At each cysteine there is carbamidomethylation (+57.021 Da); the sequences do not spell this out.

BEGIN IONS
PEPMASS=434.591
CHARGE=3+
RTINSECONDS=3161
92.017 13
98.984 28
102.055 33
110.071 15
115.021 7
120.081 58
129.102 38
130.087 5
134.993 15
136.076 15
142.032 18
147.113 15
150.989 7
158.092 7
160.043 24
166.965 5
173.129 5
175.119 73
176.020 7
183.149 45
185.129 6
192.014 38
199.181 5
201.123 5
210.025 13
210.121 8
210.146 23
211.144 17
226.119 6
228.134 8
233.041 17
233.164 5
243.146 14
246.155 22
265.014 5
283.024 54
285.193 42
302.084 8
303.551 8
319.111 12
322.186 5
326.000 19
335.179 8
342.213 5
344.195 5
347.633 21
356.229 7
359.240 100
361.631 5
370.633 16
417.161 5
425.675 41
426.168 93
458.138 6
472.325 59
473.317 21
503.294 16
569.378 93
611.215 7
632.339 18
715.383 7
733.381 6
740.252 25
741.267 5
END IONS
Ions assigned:
175.12: y1 +R
246.16: y2 +A
359.24: y3 +L
472.33: y4 +I
569.38: y5 +P
285.19: y5++
243.15: b2 +KN
356.23: b3 +L
503.29: b4 +F
632.34: b5 +E
733.38: b6 +T
158.09: y1-NH3
342.21: y3-NH3
226.12: b2-NH3
715.38: b6-H2O
102.06: E immonium
120.08: F immonium
Match: KNLFETPILAR
ID confidence: high, 99%
Mods: none
Protein match: Lactadherin (MFGE8, Q08431)
Protein positions: 355-365
Precursor neutral mass: 1300.751 Da

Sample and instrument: The origin of the sample is Homo sapiens. Human aortic valve leaflets from heart transplant donors (controls) and from patients with calcific aortic valve disease, the latter split into noncalcified and calcified regions, were profiled by extracellular matrix proteomics to study hyalectan remodelling. This dataset holds the guanidine hydrochloride (core matrisome) extracts. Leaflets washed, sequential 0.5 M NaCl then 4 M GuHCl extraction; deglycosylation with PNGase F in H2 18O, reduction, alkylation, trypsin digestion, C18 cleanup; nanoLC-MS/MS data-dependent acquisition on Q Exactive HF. Conditions of this sample: material: aortic valve leaflet; extract: 4 M guanidine hydrochloride extract (core matrisome), deglycosylated. Digestion enzyme: trypsin. Instrument and fragmentation method: Q Exactive HF, HCD.